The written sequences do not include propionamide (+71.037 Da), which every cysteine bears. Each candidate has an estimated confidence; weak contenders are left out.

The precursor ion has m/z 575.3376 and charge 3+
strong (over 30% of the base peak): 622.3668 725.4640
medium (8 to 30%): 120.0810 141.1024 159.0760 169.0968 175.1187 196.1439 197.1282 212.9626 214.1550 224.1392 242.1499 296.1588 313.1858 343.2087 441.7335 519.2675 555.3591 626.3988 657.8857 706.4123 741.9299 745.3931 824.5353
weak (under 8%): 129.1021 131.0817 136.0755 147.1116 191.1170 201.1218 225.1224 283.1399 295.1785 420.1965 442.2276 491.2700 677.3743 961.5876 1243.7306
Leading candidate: QLAPAPGGAHVVALVPAR (prob. 99%)
Modifications: none
Matched intensity: 84%
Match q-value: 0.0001
Organism: Bos taurus
Stretches of unproven order: Q1-L2, P6-A9, L14-V15, P16-A17
Fragment assignments:
m/z 622.3668: y13^2+
m/z 725.4640: y7
m/z 214.1550: a2
m/z 706.4123: y15^2+
m/z 626.3988: y6
m/z 242.1499: b2
m/z 441.7335: b10-18^2+
m/z 169.0968: int. AP
m/z 197.1282: int. VP
m/z 343.2087: y3
m/z 313.1858: b3
m/z 657.8857: y14^2+
m/z 141.1024: int. AP-28
m/z 741.9299: y16^2+
m/z 824.5353: y8
m/z 745.3931: b9-18
m/z 224.1392: b2-18
m/z 555.3591: y5
m/z 175.1187: y1
m/z 296.1588: b3-17
m/z 519.2675: int. PGGAHV
m/z 1243.7306: y13
m/z 491.2700: b11-18^2+
m/z 420.1965: int. PGGAH
m/z 961.5876: y9
m/z 295.1785: b3-18
m/z 283.1399: int. APGG
m/z 442.2276: b10-17^2+
m/z 225.1224: b2-17

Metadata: Organism: Bos taurus. Experimental condition: strain: German Holstein; material: kidney cortex and medulla; medium: total mixed ration, 15% crude protein. The protein sample was treated with trypsin for digestion. Spectrometer: Q Exactive HF.